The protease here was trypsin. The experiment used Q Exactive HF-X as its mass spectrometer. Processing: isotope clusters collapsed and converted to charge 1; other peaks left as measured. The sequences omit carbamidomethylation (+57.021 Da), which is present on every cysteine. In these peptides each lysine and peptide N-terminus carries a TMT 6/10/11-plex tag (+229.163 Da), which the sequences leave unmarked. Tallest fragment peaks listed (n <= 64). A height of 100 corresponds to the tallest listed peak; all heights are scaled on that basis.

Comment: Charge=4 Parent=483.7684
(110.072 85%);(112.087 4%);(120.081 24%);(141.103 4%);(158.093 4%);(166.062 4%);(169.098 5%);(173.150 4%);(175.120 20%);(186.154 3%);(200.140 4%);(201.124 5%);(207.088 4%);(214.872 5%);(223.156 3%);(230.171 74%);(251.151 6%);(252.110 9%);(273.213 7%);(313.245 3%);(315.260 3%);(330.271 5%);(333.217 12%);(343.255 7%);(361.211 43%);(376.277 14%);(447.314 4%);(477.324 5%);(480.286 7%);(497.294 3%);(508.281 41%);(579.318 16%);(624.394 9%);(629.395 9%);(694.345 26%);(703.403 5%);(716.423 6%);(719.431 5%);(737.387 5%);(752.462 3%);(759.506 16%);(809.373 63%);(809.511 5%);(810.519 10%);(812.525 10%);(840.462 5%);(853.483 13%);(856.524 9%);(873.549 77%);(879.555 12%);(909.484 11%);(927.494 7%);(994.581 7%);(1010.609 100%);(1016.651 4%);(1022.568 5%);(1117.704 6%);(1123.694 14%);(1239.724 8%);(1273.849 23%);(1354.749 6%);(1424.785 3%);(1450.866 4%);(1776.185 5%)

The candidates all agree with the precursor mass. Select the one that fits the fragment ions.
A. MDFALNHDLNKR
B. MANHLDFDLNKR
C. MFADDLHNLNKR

Candidate C. b and y ions matched: 4 for A, 3 for B and 11 for C.

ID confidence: firm, 99%
Assigned peaks: y1 +R at 175.120, y4 +LNK at 759.506, y5 +N at 873.549, y6 +H at 1010.609, y7 +L at 1123.694, y10 +ADD at 1424.785, b1 +M at 361.211, b2 +F at 508.281, b3 +A at 579.318, b4 +D at 694.345, b5 +D at 809.373, y1-NH3 at 158.093, y3-NH3 at 629.395, y5-NH3 at 856.524, y6-NH3++ at 497.294, a1 at 333.217, a2 at 480.286, internal-LH-CO at 223.156, internal-LH at 251.151, internal-HN at 252.110, imm(H) at 110.072, imm(R-NH3) at 112.087, imm(F) at 120.081, intact tag at 230.171